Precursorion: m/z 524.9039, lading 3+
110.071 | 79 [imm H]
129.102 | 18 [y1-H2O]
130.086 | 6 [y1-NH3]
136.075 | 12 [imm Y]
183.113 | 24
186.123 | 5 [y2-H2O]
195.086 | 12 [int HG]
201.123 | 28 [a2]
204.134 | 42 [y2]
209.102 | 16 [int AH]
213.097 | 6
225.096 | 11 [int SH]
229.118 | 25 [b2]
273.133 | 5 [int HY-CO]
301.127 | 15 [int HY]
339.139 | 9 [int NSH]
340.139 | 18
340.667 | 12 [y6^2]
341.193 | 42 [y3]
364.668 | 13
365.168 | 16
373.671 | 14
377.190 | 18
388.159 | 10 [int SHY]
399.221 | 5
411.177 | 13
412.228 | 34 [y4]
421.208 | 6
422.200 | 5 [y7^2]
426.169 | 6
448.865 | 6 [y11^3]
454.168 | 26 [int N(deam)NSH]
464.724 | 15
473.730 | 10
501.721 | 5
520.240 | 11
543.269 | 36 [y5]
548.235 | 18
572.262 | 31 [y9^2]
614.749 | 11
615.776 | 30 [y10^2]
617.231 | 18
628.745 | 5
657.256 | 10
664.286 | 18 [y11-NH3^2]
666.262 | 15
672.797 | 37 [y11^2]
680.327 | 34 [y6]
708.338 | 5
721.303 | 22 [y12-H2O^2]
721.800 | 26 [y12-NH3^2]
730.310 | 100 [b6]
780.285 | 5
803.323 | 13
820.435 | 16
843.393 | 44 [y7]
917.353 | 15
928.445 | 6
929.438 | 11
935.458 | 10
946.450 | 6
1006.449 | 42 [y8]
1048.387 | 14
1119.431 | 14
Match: LN(deam)NSHYYHMAHGK [99%]
Mods: deamidation on N2
Calculated mass: 1571.6939 Da
Precursor mass error: -2.6 ppm
Explained intensity: 69%
Neutral mass: 1571.690 Da
Order not shown by the fragments: L1-N2, G12-K13

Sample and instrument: Taxonomy: Homo sapiens. Fragmentation by HCD.